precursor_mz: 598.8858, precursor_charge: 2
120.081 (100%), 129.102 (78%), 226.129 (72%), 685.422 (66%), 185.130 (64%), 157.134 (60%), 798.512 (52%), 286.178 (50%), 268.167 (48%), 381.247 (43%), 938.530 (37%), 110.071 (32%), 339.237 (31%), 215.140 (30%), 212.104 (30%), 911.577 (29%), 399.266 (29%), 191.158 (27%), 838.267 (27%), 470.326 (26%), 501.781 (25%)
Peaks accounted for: {"y4": 470.326, "y7": 685.422, "y8": 798.512, "y9": 911.577, "b2": 185.130, "b3": 286.178, "b4": 399.266, "b3-H2O": 268.167, "b4-H2O": 381.247, "a2": 157.134, "internal LT": 215.140, "internal PLK": 339.237}
Proposed peptides:
* ALTLIAGSPLKI, probability 90%
Calculated monoisotopic mass: 1195.7540 Da
Precursor error: +2.5 ppm
Matched intensity: 55%
Cleavages seen: 5 of 11
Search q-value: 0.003
Protein match: Cullin-associated NEDD8-dissociated protein 1 (CAND1, Q86VP6)
Residues: 631-642
Taxon: Homo sapiens
Neutral mass: 1195.757 Da
Residues the ladder does not order: A1-L2, A6-S8, P9-I12

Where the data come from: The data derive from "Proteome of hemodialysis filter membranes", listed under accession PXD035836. Sample organism: Homo sapiens. Recorded for this sample: material: hemodialysis membrane eluate; clinical group: end stage renal disease; treatment: hemodialysis; extract: chaotropic buffer elution; time: day 5; method: Orbitrap Exploris 480 with FAIMS. Protease for the digest: trypsin. Fragmentation mode: HCD.